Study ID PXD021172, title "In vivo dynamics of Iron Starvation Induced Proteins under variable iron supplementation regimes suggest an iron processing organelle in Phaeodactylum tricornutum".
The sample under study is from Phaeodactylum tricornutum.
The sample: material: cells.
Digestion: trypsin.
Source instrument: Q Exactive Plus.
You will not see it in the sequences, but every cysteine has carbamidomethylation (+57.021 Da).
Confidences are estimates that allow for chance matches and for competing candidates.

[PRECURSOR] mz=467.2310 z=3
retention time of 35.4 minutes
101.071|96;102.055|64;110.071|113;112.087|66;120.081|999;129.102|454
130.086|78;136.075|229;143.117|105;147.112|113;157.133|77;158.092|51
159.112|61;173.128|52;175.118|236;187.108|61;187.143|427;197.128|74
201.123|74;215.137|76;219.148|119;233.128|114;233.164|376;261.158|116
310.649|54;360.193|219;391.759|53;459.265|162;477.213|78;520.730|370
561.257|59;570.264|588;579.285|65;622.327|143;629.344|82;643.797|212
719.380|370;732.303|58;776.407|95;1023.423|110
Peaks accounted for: 175.118 = y1; 310.649 = y4 2+; 477.213 = y7 2+; 520.730 = y8 2+; 570.264 = y9 2+; 643.797 = y10 2+; 261.158 = b2; 158.092 = y1-NH3; 732.303 = y5-NH3; 1023.423 = y8-NH3; 561.257 = y9-H2O 2+; 233.164 = a2; 159.112 = int VS-CO; 187.108 = int VS; 102.055 = imm E; 112.087 = imm R-NH3; 120.081 = imm F
Peptide: LFVSGFEECRR
Estimated probability: 99%
Other contenders: -
Modified residues: only the fixed ones; Elemental formula: C61H94N18O18S; Calculated mass: 1398.6714 Da; Precursor error: -0.2 ppm; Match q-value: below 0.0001; Precursor neutral mass: 1398.671 Da; Residues the ladder does not order: G5-E7, E8-R10